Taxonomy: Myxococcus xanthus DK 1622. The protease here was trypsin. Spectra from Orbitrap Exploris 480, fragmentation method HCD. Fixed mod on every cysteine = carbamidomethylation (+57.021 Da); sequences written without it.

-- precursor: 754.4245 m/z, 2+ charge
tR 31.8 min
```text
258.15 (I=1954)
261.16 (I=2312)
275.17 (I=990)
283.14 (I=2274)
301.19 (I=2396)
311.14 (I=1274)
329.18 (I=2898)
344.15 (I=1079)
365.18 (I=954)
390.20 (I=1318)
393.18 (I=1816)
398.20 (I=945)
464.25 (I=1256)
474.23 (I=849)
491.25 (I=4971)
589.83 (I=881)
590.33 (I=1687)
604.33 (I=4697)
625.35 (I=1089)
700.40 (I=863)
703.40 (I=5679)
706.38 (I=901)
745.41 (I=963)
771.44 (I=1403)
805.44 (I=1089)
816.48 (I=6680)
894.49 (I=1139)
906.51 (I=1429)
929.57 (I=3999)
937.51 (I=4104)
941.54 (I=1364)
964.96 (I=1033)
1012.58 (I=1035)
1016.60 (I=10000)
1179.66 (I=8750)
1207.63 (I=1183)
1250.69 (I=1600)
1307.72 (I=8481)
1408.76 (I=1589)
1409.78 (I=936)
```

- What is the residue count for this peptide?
  Length: 14 residues.

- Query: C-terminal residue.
  K, that is, lysine.

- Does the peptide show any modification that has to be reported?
  Modifications to report: none.

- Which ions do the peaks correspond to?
  y(2) +NK	261.16
y(3) +E	390.20
y(4) +T	491.25
y(5) +L	604.33
y(6) +V	703.40
y(7) +L	816.48
y(8) +L	929.57
y(9) +S	1016.60
y(10) +Y	1179.66
y(10)(2+)	590.33
y(11) +A	1250.69
y(12) +G	1307.72
y(13) +T	1408.76
b(3) +VTG	258.15
b(4) +A	329.18
b(8)	805.44
b(5)-H2O	474.23
a(4)	301.19
int(TGAY)	393.18

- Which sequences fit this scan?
  VTGAYSLLVLTENK (prob. 99%)

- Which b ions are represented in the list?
  b3, b4 and b8.